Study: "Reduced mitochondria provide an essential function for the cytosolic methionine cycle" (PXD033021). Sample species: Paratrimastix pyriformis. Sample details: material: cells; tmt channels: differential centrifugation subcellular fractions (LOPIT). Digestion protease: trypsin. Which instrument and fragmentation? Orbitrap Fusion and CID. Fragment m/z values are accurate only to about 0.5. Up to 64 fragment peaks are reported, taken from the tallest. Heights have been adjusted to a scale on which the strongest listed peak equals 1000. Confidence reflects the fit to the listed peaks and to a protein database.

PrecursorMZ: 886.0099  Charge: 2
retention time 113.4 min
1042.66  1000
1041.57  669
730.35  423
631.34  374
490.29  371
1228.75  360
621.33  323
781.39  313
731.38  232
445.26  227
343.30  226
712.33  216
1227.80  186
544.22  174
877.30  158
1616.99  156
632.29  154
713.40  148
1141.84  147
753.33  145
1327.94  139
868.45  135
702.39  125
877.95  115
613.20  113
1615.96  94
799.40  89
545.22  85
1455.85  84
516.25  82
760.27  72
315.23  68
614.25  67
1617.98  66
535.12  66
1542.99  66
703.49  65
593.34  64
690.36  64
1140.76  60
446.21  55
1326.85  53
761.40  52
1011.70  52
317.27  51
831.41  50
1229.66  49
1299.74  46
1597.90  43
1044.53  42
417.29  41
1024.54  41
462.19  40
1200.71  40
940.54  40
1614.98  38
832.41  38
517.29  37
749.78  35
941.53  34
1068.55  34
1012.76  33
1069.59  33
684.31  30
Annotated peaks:
317.27	b1
417.29	a2
445.26	b2
446.21	b2 M+1
516.25	a3
544.22	b3
545.22	b3 M+1
613.20	b4-H2O
631.34	b4
632.29	b4 M+1
702.39	a5
712.33	b5-H2O
730.35	b5
731.38	b5 M+1
760.27	y7
799.40	a6
831.41	y8
877.30	precursor-H2O(2+)
877.95	precursor-NH3(2+)
940.54	b7
1011.70	b8
1012.76	b8 M+1
1024.54	y10-NH3
1041.57	y10
1068.55	b9
1140.76	y11
1227.80	y12
1326.85	y13
Candidates, best first: {"(tmt)-SQVSVPLAGMVQAVR": 0.99}
Chemical formula: C74[13C]4H136N21[15N]O22S | Precursor error: +1.6 ppm | Protein: Histidine ammonia-lyase (PAPYR_117, A0ABQ8UWS1) | Neutral mass: 1770.005 Da